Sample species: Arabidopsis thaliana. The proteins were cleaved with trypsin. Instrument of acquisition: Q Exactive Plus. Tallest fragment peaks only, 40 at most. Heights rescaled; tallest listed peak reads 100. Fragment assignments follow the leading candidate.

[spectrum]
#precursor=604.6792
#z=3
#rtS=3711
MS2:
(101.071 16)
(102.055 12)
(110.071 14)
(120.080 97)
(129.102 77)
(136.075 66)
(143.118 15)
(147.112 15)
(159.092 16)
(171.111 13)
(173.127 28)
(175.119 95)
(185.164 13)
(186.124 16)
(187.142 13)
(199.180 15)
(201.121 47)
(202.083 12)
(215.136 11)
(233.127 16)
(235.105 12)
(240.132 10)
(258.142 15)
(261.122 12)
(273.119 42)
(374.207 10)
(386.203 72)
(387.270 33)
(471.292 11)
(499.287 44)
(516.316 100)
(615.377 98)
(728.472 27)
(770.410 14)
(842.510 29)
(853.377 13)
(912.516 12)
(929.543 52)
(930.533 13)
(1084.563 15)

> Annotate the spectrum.
175.119: y1, 387.270: y3, 516.316: y4, 615.377: y5, 728.472: y6, 842.510: y7, 929.543: y8, 201.121: b2, 258.142: b3, 386.203: b4, 499.287: b5, 770.410: b8, 1084.563: b11, 912.516: y8-NH3, 240.132: b3-H2O, 173.127: a2, 471.292: a5, 202.083: SN internal, 273.119: SGQ internal, 101.071: Q immonium, 102.055: E immonium

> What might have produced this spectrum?
ISGQIPSSISNLVELVR
Match probability: 99%
Close rivals: n/a

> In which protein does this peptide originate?
Leucine-rich repeat-containing N-terminal plant-type domain-containing protein (C24_LOCUS22965, A0A5S9Y7G5), residues 480 to 496; it is shared, with other genes numbering 2.

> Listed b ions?
b2, b3, b4, b5, b8 and b11.

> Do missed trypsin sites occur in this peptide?
No site was missed.